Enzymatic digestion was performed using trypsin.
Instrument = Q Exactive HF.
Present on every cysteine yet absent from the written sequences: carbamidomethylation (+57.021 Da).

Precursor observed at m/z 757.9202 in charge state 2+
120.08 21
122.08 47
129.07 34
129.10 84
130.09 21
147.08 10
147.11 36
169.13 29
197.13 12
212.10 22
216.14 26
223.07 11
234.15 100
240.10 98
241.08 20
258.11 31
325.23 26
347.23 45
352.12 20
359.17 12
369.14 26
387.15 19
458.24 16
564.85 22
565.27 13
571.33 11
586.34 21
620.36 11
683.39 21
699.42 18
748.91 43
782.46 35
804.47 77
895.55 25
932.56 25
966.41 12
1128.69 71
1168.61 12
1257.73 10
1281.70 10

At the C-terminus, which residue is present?
K (lysine).

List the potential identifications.
EQEPVKPNFVISK (confident, 99%)

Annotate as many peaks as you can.
immonium F at 120.08, y1-H2O at 129.10, y1-NH3 at 130.09, y1 at 147.11, int. PV-CO at 169.13, int. PV at 197.13, int. PN at 212.10, y2-H2O at 216.14, y2 at 234.15, b2-H2O at 240.10, b2-NH3 at 241.08, b2 at 258.11, int. PVK at 325.23, y3 at 347.23, int. PNF at 359.17, b3-H2O at 369.14, b3 at 387.15, int. PNFV at 458.24, y10(2+) at 564.85, b5-H2O at 565.27, int. PNFVI at 571.33, y11-H2O(2+) at 620.36, int. PVKPNF at 683.39, prec-H2O(2+) at 748.91, y7 at 804.47, y8 at 932.56, y10 at 1128.69, b10 at 1168.61, y11 at 1257.73, b11 at 1281.70